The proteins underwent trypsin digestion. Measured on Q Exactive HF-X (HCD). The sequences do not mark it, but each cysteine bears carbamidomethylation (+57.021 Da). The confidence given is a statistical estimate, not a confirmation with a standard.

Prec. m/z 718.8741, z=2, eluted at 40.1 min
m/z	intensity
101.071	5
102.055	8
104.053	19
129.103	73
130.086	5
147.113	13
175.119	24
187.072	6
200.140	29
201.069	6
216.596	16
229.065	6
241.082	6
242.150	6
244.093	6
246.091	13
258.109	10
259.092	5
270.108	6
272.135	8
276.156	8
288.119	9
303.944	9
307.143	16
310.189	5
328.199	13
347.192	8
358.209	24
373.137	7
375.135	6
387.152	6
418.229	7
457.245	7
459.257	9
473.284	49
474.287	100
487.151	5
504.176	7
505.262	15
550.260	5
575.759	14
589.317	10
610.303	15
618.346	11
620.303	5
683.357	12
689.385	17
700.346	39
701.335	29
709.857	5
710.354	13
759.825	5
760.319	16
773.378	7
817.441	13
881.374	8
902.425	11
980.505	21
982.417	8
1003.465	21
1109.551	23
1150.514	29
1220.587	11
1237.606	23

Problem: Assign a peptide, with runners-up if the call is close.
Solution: AKQEYQALSAAEK (prob. 99%)

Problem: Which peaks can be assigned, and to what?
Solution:
101.071	Q immonium
102.055	E immonium
129.103	y1-H2O
130.086	y1-NH3
147.113	y1
200.140	b2
276.156	y2
310.189	b3-H2O
328.199	b3
347.192	y3
418.229	y4
457.245	b4
505.262	y5
610.303	y11-H2O++
618.346	y6
620.303	b5
683.357	y12++
689.385	y7
710.354	parent-NH3++
817.441	y8
980.505	y9
1109.551	y10
1220.587	y11-NH3
1237.606	y11
Another precursor seems to contribute: ADTFTEENATPNK/2 at m/z 719.33, with b2 187.072, b3 288.119, y3 358.209, y4 459.257, y7 773.378, y8 902.425, y9 1003.465